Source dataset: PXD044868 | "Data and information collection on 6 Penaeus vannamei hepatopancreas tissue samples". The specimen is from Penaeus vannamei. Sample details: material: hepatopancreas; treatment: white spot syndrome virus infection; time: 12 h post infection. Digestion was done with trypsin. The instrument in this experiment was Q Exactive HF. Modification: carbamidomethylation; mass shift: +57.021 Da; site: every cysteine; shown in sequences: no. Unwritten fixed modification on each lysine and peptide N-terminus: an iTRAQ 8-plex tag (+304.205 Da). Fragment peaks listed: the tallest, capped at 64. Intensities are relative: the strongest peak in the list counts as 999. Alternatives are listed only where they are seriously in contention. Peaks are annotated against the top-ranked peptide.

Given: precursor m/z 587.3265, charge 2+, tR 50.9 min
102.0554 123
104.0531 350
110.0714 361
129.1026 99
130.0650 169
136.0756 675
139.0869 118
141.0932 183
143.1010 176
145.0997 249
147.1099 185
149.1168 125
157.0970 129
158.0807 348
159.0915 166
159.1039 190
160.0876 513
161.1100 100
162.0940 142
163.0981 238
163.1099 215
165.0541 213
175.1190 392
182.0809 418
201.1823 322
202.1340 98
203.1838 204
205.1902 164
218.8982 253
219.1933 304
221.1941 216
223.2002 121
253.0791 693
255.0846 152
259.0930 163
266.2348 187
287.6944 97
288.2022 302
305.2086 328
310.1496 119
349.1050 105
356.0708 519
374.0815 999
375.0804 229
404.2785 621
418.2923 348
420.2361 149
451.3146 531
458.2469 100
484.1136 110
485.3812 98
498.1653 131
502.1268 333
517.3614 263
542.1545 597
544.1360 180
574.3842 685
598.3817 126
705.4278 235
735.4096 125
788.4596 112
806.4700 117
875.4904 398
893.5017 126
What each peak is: 104.0531 = imm M; 136.0756 = imm Y; 182.0809 = y1; 305.2086 = tag ion; 404.2785 = b1; 517.3614 = b2; 574.3842 = b3; 705.4278 = b4; 788.4596 = b5-H2O; 806.4700 = b5; 875.4904 = b6-H2O; 893.5017 = b6
Likeliest peptide: VLGMTSVY - secure
Modified residues: only the fixed ones; Formula: C46[13C]7H88N11[15N]O15S; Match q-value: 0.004; Organism: Penaeus vannamei; Termini: one end was not made by the enzyme; Stretches of unproven order: none